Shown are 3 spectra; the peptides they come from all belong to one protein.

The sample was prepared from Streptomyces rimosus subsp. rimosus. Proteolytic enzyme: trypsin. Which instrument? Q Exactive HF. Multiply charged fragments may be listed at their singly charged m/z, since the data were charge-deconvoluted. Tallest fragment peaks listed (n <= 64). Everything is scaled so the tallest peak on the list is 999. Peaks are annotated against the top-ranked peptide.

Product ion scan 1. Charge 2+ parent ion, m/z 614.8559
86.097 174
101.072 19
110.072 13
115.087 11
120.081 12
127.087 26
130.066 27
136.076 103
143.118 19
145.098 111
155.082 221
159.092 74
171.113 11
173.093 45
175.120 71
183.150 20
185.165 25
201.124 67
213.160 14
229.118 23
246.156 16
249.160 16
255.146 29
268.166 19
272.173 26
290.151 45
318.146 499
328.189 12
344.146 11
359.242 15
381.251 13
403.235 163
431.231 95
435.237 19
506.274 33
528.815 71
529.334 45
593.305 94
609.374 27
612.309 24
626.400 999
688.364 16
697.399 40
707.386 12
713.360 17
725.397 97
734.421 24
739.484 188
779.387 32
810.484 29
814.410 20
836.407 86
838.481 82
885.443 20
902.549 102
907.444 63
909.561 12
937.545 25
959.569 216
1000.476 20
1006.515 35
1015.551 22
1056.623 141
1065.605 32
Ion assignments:
y1 +R: 175.120
y2 +A: 246.156
y3 +L: 359.242
y6 +PGI: 626.400
y7 +L: 739.484
y8 +Y: 902.549
y9 +G: 959.569
y10 +P: 1056.623
y10(2+): 528.815
b2 +TA: 173.093
y6-NH3: 609.374
b2-H2O: 155.082
a2: 145.098
int GI-CO: 143.118
int GI: 171.113
int LPG: 268.166
int PGY: 318.146
int LPGI: 381.251
int PGYL: 431.231
immonium L/I: 86.097
immonium Y: 136.076
Candidates, best first:
1. TAPGYLPGILAR | high

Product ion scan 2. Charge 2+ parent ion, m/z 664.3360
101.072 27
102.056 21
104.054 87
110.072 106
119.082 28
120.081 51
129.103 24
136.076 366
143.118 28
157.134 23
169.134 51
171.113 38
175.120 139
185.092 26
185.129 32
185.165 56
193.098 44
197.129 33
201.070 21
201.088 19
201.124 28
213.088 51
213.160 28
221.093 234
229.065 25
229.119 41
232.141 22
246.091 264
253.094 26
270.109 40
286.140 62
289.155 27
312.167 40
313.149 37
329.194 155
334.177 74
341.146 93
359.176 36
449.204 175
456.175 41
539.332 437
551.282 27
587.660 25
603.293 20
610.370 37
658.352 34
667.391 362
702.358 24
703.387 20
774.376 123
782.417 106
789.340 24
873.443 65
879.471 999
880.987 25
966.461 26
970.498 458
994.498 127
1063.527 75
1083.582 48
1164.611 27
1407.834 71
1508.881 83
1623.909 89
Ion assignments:
y1 +R: 175.120
y2 +G: 232.141
y3 +P: 329.194
y5 +PL: 539.332
y6 +A: 610.370
y7 +G: 667.391
y8 +D: 782.417
y9 +P: 879.471
y10 +D: 994.498
y12 +GL: 1164.611
b2 +YG: 221.093
b3 +L: 334.177
b4 +D: 449.204
b8: 789.340
y3-NH3: 312.167
a2: 193.098
int GL-CO: 143.118
int GL: 171.113
int DP-CO: 185.092
int LD-CO: 201.124
int DP: 213.088
int LD: 229.119
int PDG: 270.109
int GLD: 286.140
int PDGA: 341.146
int PDGAPL: 551.282
immonium Y: 136.076
Candidates, best first:
1. YGLDPDGAPLPGR | high

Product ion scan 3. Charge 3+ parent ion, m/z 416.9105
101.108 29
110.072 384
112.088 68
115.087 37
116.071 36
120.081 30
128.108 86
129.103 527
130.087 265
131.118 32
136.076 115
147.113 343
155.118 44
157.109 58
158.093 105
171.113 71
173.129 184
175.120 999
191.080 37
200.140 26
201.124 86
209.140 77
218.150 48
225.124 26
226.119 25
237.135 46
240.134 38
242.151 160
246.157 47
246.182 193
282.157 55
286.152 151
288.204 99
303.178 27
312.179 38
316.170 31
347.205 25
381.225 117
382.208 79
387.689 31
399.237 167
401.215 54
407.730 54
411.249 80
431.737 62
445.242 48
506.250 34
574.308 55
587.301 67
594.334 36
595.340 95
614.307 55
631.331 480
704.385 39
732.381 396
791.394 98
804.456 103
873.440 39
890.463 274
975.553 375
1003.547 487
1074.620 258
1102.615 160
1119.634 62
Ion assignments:
y1 +K: 147.113
y2 +V: 246.182
b4: 506.250
b6 +RE: 791.394
b7 +V: 890.463
b8 +L: 1003.547
b9 +V: 1102.615
y1-H2O: 129.103
y1-NH3: 130.087
b6-NH3(2+): 387.689
b7-NH3: 873.440
a8: 975.553
a9: 1074.620
immonium K: 101.108
immonium H: 110.072
immonium R-NH3: 112.088
Candidates, best first:
1. RHPDREVLVK | fairly high

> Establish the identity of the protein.
Uncharacterized protein (SRIMR7_14960, A0ABY3YZH0).

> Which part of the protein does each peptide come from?
RHPDREVLVK (215-224), TAPGYLPGILAR (374-385), YGLDPDGAPLPGR (386-398).

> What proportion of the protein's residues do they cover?
They cover 8% of the protein, 35 of its 441 residues.